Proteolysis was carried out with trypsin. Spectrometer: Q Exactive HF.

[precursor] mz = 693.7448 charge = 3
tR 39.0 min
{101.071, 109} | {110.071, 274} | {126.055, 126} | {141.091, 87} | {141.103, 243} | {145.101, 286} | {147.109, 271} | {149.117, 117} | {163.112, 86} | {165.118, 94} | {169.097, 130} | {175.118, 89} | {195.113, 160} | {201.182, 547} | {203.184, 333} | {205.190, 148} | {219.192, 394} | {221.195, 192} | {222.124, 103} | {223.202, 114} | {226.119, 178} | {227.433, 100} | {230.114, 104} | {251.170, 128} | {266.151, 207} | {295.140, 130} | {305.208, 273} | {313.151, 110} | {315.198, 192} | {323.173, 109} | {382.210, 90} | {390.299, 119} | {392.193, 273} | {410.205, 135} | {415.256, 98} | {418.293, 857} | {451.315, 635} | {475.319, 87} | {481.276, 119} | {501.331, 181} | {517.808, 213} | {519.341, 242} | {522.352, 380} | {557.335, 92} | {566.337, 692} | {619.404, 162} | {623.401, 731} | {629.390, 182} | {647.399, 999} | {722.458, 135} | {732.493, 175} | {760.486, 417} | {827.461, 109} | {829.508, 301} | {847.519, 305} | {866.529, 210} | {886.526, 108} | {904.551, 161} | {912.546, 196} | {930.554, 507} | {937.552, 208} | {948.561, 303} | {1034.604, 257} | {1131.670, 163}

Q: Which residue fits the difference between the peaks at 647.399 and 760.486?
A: The distance between the peaks is 113.087, which fits the residue mass of leucine or isoleucine (L/I), 113.084.

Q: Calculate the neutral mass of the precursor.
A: A neutral mass of 2078.213 Da follows from (m/z − 1.00728) × 3.

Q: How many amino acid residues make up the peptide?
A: The peptide has 15 residues.

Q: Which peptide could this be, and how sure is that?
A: (itraq8)-ITQISTPPAGSVTAK(itraq8)
Estimated probability: 99%

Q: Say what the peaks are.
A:
m/z 647.399: b3
m/z 418.293: b1
m/z 623.401: y3
m/z 566.337: y9++
m/z 451.315: y1
m/z 930.554: b6-H2O
m/z 760.486: b4
m/z 522.352: y2
m/z 847.519: b5
m/z 948.561: b6
m/z 829.508: b5-H2O
m/z 305.208: cleaved tag
m/z 1034.604: y8
m/z 141.103: internal-PA-CO
m/z 519.341: b2
m/z 517.808: y8++
m/z 866.529: y6
m/z 937.552: y7
m/z 629.390: b3-H2O
m/z 501.331: b2-H2O
m/z 226.119: internal-PAG
m/z 1131.670: y9
m/z 619.404: a3
m/z 195.113: internal-PP
m/z 722.458: y4
m/z 169.097: internal-PA
m/z 390.299: a1
m/z 313.151: internal-PAGS
m/z 101.071: Q immonium
m/z 230.114: internal-TQ
m/z 557.335: y9-H2O++